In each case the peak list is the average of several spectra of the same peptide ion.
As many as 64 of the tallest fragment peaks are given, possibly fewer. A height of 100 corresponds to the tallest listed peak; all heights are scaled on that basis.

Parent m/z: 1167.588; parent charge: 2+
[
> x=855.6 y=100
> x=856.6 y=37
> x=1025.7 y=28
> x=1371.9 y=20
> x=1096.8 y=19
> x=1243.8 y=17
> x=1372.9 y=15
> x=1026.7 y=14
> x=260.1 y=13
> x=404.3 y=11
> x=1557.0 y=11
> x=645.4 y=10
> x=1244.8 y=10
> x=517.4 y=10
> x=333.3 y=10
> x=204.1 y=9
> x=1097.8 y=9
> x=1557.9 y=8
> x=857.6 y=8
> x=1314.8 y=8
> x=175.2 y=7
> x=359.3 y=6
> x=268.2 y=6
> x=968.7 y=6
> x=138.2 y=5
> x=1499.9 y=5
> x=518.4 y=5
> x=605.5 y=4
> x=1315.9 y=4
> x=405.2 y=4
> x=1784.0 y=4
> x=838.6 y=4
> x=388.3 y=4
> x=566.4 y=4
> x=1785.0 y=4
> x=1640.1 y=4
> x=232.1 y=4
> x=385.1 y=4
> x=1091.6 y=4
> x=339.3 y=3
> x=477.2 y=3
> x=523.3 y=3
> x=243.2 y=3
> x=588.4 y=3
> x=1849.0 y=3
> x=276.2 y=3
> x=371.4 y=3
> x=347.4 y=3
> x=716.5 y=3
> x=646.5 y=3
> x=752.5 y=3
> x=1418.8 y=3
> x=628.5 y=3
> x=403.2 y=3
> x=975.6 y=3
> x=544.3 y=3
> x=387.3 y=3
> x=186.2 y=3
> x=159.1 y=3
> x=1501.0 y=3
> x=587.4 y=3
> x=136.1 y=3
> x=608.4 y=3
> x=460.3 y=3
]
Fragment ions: 175.2 = y1, 276.2 = y2, 333.3 = y3, 404.3 = y4, 517.4 = y5, 645.4 = y6, 855.6 = y8, 968.7 = y9, 1025.7 = y10, 1096.8 = y11, 1243.8 = y12, 1314.8 = y13, 1371.9 = y14, 1499.9 = y15, 1557.0 = y16, 260.1 = b2, 359.3 = b3, 544.3 = b5, 1091.6 = b11, 387.3 = y4-NH3, 628.5 = y6-NH3, 838.6 = y8-NH3, 243.2 = b2-NH3, 232.1 = a2, 405.2 = y4 iso1, 646.5 = y6 iso1, 856.6 = y8 iso1, 1026.7 = y10 iso1, 1097.8 = y11 iso1, 1244.8 = y12 iso1, 1315.9 = y13 iso1, 1372.9 = y14 iso1, 1501.0 = y15 iso1, 1557.9 = y16 iso1
Candidate peptides:
1. VC(cam)VQGSM(ox)GQGAFAGIPLQLAGTR (prob. 0.99)
Modifications: carbamidomethylation on C2 and oxidation on M7; Chemical formula: C99H164N30O31S2; Explained intensity: 78%

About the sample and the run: The sample originates from Zea mays. Dissociation method: HCD. Fragment masses are of low resolution, good to about 0.5 m/z.